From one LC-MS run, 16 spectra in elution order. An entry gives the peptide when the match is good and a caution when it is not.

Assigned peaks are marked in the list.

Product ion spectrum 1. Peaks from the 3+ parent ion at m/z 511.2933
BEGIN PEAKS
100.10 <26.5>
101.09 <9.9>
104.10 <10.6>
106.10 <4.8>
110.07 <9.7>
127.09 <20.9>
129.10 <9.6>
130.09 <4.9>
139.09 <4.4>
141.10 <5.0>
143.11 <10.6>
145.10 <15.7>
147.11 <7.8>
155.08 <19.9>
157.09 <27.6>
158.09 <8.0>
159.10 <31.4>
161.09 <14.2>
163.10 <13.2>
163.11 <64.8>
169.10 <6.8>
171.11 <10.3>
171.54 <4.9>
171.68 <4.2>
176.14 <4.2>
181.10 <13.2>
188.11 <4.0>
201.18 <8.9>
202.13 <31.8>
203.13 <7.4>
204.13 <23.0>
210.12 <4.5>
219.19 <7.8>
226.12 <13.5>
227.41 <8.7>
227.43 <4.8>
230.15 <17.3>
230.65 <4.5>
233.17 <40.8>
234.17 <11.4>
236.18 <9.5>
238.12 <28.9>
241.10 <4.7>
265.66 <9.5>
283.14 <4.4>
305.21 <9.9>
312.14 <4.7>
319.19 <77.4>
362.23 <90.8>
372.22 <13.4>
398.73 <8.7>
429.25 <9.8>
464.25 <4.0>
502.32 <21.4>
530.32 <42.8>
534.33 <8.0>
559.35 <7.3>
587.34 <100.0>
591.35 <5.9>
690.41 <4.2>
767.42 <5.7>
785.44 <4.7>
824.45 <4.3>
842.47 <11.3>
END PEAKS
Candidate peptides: not identified

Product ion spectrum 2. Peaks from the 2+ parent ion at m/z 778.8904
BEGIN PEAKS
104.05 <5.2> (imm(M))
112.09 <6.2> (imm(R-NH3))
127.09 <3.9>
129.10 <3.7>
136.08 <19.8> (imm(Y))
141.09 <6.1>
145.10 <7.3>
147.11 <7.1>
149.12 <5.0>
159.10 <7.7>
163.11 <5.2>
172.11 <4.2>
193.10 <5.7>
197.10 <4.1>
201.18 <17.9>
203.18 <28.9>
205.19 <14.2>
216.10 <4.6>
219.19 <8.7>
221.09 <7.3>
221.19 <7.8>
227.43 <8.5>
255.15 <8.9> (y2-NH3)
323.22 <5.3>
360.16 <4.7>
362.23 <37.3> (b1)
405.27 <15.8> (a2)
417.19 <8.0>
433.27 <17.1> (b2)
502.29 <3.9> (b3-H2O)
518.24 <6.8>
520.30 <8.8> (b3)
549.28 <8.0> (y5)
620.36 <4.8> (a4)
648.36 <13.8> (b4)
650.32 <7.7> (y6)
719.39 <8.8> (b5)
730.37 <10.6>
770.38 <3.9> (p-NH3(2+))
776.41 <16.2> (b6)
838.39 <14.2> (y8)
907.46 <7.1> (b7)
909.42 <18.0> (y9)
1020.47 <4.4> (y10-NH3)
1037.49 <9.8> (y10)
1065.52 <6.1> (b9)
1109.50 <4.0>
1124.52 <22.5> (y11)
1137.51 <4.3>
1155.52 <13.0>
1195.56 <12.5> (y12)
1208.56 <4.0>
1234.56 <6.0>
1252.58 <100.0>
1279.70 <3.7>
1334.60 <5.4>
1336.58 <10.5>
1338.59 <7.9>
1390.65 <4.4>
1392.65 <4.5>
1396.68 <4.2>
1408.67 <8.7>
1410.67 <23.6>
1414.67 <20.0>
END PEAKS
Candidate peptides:
- [iTRAQ8plex]-GASQAGMTGYGRP (confidence 0.99)
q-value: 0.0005; Termini: one end was not made by the enzyme; Stretches of unproven order: Y10-P13

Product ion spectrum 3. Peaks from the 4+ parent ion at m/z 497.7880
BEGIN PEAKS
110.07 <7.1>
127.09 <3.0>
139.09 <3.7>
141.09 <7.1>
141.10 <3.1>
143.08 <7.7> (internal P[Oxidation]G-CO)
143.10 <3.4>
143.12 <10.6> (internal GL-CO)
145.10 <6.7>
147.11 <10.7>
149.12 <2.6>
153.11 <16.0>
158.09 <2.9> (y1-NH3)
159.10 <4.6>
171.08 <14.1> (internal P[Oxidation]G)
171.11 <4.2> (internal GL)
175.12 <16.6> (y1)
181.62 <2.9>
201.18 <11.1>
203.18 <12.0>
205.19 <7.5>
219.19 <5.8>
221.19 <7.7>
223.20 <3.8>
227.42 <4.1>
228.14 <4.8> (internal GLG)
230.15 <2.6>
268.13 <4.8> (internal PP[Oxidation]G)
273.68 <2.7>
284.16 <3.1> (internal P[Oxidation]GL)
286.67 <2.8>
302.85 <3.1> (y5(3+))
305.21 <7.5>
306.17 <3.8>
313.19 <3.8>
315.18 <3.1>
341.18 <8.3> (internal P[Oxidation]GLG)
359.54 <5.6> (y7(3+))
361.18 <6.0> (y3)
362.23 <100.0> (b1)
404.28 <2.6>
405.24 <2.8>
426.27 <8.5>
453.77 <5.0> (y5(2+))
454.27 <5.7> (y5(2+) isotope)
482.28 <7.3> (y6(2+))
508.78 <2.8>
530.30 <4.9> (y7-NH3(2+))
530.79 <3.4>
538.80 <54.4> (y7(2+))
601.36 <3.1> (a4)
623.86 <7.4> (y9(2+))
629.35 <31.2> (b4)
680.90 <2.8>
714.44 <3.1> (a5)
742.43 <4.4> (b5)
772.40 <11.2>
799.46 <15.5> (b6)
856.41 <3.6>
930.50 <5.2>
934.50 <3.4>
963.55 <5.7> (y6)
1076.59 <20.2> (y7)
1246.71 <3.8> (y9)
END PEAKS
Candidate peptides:
- [iTRAQ8plex]-GPP[Oxidation]GLGLP[Oxidation]GP[Oxidation]K[iTRAQ8plex]GER (confidence 0.70)

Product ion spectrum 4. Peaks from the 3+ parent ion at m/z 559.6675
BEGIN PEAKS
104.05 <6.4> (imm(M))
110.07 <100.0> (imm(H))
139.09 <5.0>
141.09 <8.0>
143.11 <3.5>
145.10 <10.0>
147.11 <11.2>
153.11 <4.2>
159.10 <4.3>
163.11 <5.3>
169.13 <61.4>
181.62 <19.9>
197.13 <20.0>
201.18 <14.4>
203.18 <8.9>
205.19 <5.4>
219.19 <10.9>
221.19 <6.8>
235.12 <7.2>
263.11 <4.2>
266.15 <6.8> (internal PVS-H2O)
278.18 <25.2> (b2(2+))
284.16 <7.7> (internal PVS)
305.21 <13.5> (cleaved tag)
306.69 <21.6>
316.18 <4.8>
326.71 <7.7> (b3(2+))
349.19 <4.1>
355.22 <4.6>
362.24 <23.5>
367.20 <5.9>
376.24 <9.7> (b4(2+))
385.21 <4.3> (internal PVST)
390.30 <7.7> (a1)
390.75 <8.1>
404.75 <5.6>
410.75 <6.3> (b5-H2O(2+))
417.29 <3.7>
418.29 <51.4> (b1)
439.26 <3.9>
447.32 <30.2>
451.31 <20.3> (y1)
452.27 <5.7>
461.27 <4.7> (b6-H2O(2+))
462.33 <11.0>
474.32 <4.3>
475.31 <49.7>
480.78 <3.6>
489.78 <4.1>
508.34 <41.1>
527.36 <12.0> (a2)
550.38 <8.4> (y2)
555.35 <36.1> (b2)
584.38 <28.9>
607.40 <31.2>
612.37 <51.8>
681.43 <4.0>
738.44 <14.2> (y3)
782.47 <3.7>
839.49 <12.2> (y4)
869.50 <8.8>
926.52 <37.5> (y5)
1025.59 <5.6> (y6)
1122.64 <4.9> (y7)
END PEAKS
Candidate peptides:
- [iTRAQ8plex]-IHPVSTM[Carbamidomethyl]VK[iTRAQ8plex] (confidence 0.70)

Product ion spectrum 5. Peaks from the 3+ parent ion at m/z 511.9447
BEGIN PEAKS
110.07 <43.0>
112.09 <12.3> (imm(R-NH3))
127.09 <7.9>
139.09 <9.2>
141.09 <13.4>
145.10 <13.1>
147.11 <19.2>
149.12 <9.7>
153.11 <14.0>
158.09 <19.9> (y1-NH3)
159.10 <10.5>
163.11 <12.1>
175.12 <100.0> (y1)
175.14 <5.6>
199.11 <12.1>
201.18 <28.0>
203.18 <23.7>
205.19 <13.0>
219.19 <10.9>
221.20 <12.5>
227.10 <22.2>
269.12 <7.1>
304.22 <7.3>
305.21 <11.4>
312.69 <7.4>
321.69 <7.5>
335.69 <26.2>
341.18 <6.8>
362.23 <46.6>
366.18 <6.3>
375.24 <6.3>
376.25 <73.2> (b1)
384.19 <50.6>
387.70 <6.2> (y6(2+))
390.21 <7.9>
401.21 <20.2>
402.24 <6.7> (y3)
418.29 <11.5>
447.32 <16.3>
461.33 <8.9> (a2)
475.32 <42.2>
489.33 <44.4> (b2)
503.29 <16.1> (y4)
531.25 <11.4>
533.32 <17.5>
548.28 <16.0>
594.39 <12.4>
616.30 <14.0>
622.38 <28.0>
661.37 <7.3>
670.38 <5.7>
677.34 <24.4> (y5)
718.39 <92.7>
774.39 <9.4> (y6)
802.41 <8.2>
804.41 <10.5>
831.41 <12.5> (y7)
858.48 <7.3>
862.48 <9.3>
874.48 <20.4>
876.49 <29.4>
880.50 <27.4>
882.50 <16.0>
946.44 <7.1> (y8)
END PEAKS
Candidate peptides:
- [iTRAQ8plex]-ALVDGPC[Propionamide]TQVR (confidence 0.90)
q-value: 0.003; Stretches of unproven order: Q9-V10

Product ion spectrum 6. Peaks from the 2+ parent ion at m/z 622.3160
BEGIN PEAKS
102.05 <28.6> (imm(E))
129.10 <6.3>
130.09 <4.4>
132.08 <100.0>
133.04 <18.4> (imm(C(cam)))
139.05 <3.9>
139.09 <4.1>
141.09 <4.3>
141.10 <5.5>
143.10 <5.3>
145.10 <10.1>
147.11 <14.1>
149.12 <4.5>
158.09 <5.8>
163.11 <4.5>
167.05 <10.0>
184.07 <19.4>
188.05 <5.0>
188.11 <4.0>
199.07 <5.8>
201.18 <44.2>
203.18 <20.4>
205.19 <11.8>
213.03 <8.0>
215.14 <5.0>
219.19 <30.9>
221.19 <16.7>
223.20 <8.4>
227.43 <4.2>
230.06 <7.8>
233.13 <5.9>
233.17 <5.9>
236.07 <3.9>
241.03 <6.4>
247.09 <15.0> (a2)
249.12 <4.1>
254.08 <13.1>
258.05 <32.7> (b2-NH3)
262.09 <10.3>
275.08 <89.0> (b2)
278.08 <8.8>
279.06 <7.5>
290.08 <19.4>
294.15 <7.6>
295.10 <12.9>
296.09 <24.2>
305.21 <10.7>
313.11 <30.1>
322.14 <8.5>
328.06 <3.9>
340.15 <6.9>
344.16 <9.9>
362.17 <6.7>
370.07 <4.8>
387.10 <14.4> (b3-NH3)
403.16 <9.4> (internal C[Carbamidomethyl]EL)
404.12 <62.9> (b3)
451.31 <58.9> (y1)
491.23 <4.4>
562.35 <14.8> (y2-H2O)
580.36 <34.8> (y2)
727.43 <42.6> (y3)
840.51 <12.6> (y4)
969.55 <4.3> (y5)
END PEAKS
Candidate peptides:
- NC[Carbamidomethyl]ELFEK[iTRAQ8plex] (confidence 0.98)
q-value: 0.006; Stretches of unproven order: N1-C2

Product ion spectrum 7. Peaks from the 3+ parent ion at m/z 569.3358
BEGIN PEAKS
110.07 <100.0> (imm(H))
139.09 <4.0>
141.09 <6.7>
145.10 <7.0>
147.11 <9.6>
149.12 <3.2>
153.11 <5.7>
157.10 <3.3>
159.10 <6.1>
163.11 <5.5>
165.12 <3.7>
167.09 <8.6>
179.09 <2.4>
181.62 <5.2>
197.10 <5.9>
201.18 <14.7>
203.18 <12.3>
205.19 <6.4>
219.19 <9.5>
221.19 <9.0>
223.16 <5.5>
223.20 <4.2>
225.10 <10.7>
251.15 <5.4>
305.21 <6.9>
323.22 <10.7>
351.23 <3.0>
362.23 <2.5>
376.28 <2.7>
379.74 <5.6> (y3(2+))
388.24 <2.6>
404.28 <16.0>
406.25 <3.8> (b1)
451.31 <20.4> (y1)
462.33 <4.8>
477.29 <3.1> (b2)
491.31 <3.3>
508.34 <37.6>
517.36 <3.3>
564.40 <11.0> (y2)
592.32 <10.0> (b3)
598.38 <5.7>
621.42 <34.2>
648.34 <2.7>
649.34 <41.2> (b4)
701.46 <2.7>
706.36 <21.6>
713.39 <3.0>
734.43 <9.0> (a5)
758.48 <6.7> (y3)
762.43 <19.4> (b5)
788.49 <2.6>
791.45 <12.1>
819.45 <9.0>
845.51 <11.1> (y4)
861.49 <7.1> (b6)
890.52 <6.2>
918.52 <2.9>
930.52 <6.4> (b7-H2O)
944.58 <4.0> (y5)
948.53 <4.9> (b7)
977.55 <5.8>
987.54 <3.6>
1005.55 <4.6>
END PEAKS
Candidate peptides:
- [iTRAQ8plex]-TADGIVSH[Carbamidomethyl]LK[iTRAQ8plex] (confidence 0.70)

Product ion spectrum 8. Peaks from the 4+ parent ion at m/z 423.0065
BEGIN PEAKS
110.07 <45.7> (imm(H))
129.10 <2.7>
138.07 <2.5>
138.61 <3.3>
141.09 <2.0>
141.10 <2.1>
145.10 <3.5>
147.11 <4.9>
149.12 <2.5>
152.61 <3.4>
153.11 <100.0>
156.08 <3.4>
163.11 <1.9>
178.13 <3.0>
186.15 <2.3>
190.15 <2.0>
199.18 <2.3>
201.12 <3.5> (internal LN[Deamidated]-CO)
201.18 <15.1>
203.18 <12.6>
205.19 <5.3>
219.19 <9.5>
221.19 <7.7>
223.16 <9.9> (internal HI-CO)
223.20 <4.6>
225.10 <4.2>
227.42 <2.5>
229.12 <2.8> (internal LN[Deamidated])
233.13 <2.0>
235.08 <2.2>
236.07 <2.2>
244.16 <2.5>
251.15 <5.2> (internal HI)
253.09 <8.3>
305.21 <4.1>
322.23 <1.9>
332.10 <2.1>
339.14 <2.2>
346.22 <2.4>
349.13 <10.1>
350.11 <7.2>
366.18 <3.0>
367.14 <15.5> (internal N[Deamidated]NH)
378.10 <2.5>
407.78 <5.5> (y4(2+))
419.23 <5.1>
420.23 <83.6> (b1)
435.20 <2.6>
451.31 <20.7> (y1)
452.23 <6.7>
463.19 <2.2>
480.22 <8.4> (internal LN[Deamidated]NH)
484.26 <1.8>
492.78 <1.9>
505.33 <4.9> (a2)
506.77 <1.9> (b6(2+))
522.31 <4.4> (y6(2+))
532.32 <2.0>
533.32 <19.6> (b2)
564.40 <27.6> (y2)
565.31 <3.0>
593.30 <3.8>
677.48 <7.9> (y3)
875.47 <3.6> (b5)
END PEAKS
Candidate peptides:
- [iTRAQ8plex]-DLLN[Deamidated]NHILK[iTRAQ8plex] (confidence 0.50)
- [iTRAQ8plex]-DLLNN[Deamidated]HILK[iTRAQ8plex] (confidence 0.45)
The fragments leave the site open.

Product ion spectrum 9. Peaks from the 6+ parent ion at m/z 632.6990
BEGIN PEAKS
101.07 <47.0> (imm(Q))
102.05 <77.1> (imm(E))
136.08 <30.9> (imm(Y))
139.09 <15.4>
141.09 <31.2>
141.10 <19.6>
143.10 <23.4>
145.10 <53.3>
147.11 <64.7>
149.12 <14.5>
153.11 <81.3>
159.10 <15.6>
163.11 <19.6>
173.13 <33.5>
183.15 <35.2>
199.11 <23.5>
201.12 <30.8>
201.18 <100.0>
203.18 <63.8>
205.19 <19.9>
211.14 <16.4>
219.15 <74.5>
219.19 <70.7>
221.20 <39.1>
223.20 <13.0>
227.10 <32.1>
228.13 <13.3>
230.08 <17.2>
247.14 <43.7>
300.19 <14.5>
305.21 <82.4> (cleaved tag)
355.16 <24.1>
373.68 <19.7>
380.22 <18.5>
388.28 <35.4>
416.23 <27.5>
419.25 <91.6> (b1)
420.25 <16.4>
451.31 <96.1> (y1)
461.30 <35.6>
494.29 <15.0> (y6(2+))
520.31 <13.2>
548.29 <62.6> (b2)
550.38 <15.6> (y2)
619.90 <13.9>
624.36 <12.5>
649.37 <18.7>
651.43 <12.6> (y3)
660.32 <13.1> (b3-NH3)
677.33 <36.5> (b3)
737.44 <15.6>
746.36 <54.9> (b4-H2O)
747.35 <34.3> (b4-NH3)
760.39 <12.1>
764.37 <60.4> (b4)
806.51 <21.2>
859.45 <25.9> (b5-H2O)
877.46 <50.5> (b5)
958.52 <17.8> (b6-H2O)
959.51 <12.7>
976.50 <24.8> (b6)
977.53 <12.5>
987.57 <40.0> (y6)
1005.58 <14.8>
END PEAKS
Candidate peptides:
- [iTRAQ8plex]-NEESLVFVQTDK[iTRAQ8plex]PIYK[iTRAQ8plex]PE[Dehydrated]QTVK[iTRAQ8plex] (confidence 0.20)
- [iTRAQ8plex]-NEESLVFVQT[Dehydrated]DK[iTRAQ8plex]PIYK[iTRAQ8plex]PEQTVK[iTRAQ8plex] (confidence 0.10)
- [iTRAQ8plex]-NEESLVFVQTD[Dehydrated]K[iTRAQ8plex]PIYK[iTRAQ8plex]PEQTVK[iTRAQ8plex] (confidence 0.05)
The fragments leave the site open.

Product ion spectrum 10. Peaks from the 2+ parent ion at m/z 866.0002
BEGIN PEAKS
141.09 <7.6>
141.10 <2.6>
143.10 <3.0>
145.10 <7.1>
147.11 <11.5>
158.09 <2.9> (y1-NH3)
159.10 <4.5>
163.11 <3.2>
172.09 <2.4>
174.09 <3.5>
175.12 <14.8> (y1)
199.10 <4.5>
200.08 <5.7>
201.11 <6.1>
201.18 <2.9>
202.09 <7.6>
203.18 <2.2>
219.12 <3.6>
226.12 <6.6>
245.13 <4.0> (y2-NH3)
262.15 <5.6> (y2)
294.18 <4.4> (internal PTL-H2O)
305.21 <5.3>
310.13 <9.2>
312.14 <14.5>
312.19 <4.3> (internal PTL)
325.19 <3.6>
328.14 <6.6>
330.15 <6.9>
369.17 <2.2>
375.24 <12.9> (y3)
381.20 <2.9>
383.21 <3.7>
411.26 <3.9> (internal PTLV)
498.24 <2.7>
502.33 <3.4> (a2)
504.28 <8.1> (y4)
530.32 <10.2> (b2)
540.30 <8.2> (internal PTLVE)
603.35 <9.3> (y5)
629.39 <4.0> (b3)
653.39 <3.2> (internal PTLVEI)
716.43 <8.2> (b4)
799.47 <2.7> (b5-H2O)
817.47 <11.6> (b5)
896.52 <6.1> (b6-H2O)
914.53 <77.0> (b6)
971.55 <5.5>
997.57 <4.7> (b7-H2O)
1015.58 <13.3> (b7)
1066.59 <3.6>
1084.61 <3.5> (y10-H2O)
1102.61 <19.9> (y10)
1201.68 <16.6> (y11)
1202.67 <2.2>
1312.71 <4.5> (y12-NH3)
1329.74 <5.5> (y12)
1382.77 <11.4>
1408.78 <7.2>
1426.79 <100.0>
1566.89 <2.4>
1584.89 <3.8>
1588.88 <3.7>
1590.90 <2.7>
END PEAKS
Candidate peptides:
- [iTRAQ8plex]-PQVSTPTLVEISR (confidence 0.99)
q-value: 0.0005; Termini: one end was not made by the enzyme; Stretches of unproven order: none

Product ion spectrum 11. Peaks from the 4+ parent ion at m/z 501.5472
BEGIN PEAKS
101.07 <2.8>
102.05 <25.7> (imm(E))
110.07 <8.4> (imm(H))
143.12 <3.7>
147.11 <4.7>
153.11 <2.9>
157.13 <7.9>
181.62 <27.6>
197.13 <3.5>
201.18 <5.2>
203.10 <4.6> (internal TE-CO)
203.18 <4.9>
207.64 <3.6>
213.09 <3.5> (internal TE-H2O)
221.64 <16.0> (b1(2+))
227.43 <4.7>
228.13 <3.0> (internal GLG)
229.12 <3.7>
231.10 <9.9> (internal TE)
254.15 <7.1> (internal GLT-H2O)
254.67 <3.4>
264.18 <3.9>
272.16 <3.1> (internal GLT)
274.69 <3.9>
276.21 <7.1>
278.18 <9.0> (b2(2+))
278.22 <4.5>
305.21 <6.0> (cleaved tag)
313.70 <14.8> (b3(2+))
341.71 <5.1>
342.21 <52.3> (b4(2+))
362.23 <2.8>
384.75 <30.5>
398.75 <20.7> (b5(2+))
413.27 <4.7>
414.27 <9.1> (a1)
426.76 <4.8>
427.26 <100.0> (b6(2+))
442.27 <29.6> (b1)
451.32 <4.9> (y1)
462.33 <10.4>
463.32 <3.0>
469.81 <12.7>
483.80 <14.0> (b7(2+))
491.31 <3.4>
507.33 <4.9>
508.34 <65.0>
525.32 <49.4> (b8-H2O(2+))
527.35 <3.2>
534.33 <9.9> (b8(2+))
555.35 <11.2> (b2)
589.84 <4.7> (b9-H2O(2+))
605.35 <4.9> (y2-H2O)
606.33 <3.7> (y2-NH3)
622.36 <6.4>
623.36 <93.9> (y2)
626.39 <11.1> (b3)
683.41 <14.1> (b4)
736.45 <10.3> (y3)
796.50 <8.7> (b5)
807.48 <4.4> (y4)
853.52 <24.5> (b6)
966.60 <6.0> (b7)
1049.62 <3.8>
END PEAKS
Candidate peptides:
- [iTRAQ8plex]-HLAGLGLTEAID[Carbamidomethyl]K[iTRAQ8plex] (confidence 0.90)
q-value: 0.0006; Stretches of unproven order: none

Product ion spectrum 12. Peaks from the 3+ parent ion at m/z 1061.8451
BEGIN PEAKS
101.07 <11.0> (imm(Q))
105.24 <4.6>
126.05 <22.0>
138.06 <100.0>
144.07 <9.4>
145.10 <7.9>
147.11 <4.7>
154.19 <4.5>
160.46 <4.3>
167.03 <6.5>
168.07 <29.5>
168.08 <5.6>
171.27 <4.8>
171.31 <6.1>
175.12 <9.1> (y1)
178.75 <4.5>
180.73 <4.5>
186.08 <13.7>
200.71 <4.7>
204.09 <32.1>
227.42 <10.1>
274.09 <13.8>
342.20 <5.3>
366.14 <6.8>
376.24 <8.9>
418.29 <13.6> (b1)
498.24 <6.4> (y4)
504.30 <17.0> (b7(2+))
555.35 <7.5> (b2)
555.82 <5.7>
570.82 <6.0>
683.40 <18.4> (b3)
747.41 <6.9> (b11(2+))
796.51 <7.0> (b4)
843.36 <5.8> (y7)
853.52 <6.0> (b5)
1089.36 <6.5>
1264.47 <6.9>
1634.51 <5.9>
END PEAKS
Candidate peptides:
- [iTRAQ8plex]-IHQIGPGMVQQIQSVC[Carbamidomethyl]MEC[Carbamidomethyl]QGHGER (confidence 0.90)
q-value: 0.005; Stretches of unproven order: P6-G7, M8-Q11, I12-E18, C19-G21, H22-E24

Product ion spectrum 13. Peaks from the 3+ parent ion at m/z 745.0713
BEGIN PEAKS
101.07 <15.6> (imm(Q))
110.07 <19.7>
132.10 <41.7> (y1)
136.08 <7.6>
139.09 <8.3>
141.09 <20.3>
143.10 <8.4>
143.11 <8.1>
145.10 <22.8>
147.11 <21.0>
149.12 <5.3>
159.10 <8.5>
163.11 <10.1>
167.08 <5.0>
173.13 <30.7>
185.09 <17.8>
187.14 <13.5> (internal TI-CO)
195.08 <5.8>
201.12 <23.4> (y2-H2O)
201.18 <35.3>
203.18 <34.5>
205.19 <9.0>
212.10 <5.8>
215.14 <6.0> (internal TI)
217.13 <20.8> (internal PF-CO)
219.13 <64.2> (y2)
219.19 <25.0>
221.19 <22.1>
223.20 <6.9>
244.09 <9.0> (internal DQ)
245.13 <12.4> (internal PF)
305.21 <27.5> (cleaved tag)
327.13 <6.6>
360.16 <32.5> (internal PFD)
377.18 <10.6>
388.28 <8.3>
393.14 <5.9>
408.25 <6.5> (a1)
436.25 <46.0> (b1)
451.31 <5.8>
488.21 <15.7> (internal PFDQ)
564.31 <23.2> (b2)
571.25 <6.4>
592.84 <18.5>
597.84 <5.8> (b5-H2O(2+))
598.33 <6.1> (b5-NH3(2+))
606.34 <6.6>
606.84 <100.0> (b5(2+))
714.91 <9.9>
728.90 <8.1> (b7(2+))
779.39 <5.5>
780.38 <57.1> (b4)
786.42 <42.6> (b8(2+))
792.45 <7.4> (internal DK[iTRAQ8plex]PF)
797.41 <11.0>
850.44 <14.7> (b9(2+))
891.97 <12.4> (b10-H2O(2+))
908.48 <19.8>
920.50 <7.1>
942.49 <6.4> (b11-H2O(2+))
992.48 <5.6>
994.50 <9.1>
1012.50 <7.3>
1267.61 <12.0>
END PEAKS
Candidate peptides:
- [iTRAQ8plex]-MQTDK[iTRAQ8plex]PFDQTTISL (confidence 0.99)
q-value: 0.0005; Termini: one end was not made by the enzyme; Stretches of unproven order: T3-D4, P6-F7, T10-I12

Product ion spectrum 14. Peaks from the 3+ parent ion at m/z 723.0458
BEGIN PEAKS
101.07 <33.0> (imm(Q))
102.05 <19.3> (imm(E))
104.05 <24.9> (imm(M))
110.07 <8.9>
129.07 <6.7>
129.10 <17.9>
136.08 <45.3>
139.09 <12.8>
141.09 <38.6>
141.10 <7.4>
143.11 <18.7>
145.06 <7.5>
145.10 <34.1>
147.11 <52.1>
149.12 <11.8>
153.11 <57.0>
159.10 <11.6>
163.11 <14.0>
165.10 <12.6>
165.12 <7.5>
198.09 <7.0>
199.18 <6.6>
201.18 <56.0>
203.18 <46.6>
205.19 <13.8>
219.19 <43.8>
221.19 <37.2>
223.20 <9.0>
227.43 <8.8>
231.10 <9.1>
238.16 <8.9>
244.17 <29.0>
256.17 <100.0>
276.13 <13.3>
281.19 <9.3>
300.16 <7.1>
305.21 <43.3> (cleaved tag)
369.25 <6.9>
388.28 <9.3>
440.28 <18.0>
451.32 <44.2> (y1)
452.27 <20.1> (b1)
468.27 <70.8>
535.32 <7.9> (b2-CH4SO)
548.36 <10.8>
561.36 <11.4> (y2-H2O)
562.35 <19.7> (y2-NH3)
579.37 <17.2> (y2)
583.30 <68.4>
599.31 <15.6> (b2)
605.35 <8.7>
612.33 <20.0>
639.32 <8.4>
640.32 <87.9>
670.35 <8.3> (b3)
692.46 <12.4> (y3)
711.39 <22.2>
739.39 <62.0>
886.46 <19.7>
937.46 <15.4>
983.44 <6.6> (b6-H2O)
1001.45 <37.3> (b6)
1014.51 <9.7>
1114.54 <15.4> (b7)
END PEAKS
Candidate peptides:
- [iTRAQ8plex]-FM[Oxidation]ATN[Deamidated]DLMTELQK[iTRAQ8plex] (confidence 0.90)
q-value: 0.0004; Stretches of unproven order: T4-D6, M8-E10

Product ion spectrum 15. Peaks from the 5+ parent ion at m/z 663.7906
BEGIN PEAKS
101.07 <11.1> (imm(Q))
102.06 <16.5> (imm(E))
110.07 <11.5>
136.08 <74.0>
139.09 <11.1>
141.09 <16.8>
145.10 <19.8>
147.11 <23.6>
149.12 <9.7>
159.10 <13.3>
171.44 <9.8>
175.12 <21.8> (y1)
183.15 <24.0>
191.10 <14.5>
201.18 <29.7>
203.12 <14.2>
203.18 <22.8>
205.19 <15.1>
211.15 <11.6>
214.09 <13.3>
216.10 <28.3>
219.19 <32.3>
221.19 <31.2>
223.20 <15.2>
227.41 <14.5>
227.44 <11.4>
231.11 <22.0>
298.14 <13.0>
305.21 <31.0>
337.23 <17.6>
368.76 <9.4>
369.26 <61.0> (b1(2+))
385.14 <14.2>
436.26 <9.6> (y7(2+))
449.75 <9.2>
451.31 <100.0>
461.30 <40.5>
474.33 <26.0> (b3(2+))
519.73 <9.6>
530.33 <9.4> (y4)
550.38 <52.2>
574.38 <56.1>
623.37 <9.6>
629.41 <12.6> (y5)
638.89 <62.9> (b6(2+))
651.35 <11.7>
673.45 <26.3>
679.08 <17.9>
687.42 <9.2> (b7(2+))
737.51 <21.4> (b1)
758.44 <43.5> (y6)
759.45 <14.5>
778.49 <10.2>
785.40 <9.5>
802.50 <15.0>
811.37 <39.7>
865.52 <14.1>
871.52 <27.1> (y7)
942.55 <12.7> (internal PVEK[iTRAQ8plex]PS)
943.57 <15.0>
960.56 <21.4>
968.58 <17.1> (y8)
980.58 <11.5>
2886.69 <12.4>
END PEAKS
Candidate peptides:
- [iTRAQ8plex]-K[iTRAQ8plex]PLVDDPVEK[iTRAQ8plex]PSQPIEVLLER at M+1 (confidence 0.65)
- [iTRAQ8plex]-K[iTRAQ8plex]PLVDDPVEK[iTRAQ8plex]PSQ[Deamidated]PIEVLLER (confidence 0.35)
The 1 Da shift has two readings: isotope or deamidation.

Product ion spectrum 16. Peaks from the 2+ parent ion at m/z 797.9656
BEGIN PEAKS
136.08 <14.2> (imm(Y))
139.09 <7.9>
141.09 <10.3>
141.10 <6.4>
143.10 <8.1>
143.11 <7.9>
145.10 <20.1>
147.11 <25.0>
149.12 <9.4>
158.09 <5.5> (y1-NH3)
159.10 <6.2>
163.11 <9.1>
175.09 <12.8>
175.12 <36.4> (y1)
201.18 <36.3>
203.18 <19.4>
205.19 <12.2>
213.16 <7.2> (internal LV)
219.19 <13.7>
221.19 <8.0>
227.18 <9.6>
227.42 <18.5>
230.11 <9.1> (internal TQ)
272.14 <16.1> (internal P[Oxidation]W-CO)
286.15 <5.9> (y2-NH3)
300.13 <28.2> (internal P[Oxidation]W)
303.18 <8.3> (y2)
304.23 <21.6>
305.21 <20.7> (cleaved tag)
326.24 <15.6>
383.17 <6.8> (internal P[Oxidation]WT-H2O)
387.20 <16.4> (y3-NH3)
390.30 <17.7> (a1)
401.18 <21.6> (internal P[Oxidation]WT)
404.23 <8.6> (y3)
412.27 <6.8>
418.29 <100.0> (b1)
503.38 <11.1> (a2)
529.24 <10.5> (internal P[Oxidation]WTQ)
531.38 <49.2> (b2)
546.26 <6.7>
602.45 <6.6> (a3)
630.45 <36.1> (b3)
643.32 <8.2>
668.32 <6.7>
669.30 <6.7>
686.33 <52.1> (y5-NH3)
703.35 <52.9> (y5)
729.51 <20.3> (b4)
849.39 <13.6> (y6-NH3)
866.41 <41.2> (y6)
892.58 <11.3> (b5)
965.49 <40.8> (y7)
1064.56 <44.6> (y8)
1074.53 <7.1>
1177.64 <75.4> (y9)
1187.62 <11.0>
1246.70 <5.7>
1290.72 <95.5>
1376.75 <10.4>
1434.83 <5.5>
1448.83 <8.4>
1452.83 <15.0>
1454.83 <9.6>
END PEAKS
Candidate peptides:
- [iTRAQ8plex]-LLVVYP[Oxidation]WTQR (confidence 0.40)
- [iTRAQ8plex]-LLVVYPW[Oxidation]TQR (confidence 0.35)
The fragments leave the site open.

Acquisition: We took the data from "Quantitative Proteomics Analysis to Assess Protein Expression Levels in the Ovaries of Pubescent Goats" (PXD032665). Organism(s): Capra hircus. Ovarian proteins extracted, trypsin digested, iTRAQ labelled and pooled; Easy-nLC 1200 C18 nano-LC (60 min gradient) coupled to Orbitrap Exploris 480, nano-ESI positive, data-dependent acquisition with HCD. The sample: strain: Anhui white goat; material: ovary; itraq mix: prepubertal and pubertal ovaries. Proteins were digested with trypsin.